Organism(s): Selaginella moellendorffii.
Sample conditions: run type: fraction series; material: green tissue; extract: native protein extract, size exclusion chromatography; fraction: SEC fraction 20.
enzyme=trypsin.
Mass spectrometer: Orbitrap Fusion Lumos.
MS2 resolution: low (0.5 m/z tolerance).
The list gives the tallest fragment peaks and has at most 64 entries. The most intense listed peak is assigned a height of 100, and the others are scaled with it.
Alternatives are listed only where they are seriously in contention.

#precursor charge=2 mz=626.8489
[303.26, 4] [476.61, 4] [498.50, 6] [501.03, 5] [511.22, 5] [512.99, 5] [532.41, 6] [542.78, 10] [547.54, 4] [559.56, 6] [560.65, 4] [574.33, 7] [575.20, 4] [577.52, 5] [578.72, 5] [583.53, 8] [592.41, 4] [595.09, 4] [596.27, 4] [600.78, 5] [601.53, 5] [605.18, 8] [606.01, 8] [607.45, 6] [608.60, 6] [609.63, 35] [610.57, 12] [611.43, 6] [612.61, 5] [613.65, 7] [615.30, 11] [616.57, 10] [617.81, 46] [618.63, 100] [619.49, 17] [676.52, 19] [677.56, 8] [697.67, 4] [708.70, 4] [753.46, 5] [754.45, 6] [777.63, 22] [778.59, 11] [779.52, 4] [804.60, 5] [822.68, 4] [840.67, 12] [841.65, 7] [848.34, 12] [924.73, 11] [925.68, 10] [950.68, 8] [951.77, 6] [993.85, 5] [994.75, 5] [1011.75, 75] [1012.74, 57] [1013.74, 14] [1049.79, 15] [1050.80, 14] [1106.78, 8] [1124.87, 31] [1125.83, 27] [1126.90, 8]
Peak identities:
  303.26 y3
  476.61 b4
  532.41 y5
  559.56 b5-H2O
  577.52 b5
  616.57 b6-H2O
  617.81 precursor-H2O++
  676.52 y7
  677.56 y7 13C
  777.63 y8
  778.59 y8 13C
  804.60 b8-H2O
  822.68 b8
  924.73 y9
  950.68 b9
  951.77 b9 13C
  1011.75 y10
  1012.74 y10 13C
  1049.79 b10
  1124.87 y11
  1125.83 y11 13C
Top hit: KISFTGSTQVGK
Confidence: near certain, 99%
Modified residues: none | Molecular formula: C55H93N15O18 | Calculated mass: 1251.6823 Da | Precursor error: +0.8 ppm | Intensity explained: 47% | Precursor neutral mass: 1251.683 Da